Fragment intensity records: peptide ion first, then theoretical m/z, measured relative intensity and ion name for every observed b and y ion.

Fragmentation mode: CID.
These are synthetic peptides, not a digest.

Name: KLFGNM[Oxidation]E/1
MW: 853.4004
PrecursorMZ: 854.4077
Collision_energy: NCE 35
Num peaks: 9
295.0958 6 y2
389.2547 8 b3
409.1388 12 y3
446.2762 10 b4
466.1602 27 y4
560.3191 16 b5
613.2286 100 y5
707.3545 34 b6
726.3127 88 y6

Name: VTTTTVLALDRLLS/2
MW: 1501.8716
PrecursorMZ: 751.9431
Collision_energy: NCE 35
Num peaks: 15
219.1339 2 y2
332.2180 1 y3
488.3191 3 y4
586.3377 68 b11^2+
603.3461 11 y5
642.8797 48 b12^2+
699.4218 100 b13^2+
716.4301 10 y6
787.4560 10 b8
900.5400 13 b9
999.6197 2 y9
1015.5670 3 b10
1100.6674 1 y10
1171.6681 22 b11
1284.7522 47 b12

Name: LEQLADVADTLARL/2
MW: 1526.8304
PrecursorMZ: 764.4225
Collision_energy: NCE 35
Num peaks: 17
243.1339 6 b2
371.1925 33 b3
484.2766 22 b4
555.3137 44 b5
573.3719 100 y5
643.3591 39 y12^2+
670.3406 33 b6
688.3988 94 y6
698.8752 11 b13^2+
769.4091 17 b7
840.4462 61 b8
858.5043 44 y8
955.4731 28 b9
973.5313 100 y9
1044.5684 67 y10
1157.6525 28 y11
1285.7111 11 y12

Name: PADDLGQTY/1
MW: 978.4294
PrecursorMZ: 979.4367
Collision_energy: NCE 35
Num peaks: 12
284.1241 15 b3
399.1510 61 b4
411.1874 2 y3
468.2089 1 y4
512.2351 57 b5
569.2566 20 b6
581.2930 16 y5
696.3199 4 y6
697.3151 100 b7
798.3629 86 b8
811.3469 4 y7
882.3840 2 y8

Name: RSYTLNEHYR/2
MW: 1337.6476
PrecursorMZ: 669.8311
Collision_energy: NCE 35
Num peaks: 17
338.1823 10 y2
475.2412 94 y3
501.2436 39 b8^2+
508.2514 3 b4
582.7753 23 b9^2+
591.7805 10 y9^2+
604.2838 10 y4
621.3355 16 b5
718.3267 13 y5
735.3784 16 b6
831.4108 10 y6
864.4210 100 b7
932.4584 10 y7
1001.4799 26 b8
1095.5217 16 y8
1164.5432 35 b9
1182.5538 42 y9

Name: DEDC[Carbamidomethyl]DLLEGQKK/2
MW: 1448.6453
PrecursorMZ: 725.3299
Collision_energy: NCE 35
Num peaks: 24
245.0768 9 b2
275.2078 8 y2
360.1038 13 b3
403.2664 2 y3
408.2529 3 y7^2+
460.2878 58 y4
465.7664 1 y8^2+
520.1344 6 b4
545.7817 99 y9^2+
589.3304 59 y5
603.2952 95 y10^2+
635.1614 24 b5
667.8165 100 y11^2+
702.4145 63 y6
748.2454 15 b6
815.4985 71 y7
861.3295 16 b7
930.5255 40 y8
990.3721 18 b8
1047.3936 3 b9
1090.5562 19 y9
1175.4521 6 b10
1205.5830 20 y10
1303.5471 2 b11

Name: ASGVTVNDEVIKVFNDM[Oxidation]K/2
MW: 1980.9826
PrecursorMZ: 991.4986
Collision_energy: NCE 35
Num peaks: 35
294.1482 23 y2
409.1751 9 y3
416.2140 5 b5
515.2824 9 b6
523.2181 27 y4
607.3248 14 b12^2+
629.3253 5 b7
670.2865 68 y5
730.3932 9 b14^2+
734.3610 14 y12^2+
744.3522 27 b8
769.3549 59 y6
783.8953 18 y13^2+
834.4191 45 y14^2+
844.9282 9 b16^2+
873.3948 9 b9
883.9533 18 y15^2+
897.4499 86 y7
912.4641 27 y16^2+
918.4459 9 b17^2+
955.9800 18 y17^2+
972.4633 14 b10
1010.5339 36 y8
1085.5474 23 b11
1109.6023 27 y9
1213.6423 18 b12
1238.6449 68 y10
1312.7107 91 b13
1353.6719 27 y11
1459.7792 27 b14
1467.7148 73 y12
1566.7832 14 y13
1573.8220 14 b15
1667.8309 14 y14
1688.8490 100 b16

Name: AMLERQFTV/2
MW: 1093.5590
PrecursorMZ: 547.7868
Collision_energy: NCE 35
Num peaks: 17
203.0849 6 b2
219.1339 17 y2
316.1689 3 b3
366.2024 5 y3
438.7234 4 b7^2+
445.2115 5 b4
446.7480 32 y7^2+
489.2473 100 b8^2+
494.2609 5 y4
512.2682 2 y8^2+
601.3126 6 b5
650.3621 9 y5
729.3712 12 b6
779.4046 13 y6
876.4396 41 b7
892.4887 23 y7
977.4873 10 b8

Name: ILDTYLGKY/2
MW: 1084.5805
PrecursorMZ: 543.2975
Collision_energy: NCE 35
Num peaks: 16
182.0812 12 y1
227.1754 25 b2
310.1761 4 y2
342.2024 8 b3
367.1976 22 y3
443.2500 9 b4
452.7606 12 b8^2+
480.2816 22 y4
606.3134 15 b5
643.3450 12 y5
719.3974 18 b6
744.3926 14 y6
776.4189 6 b7
859.4196 100 y7
904.5139 33 b8
972.5037 9 y8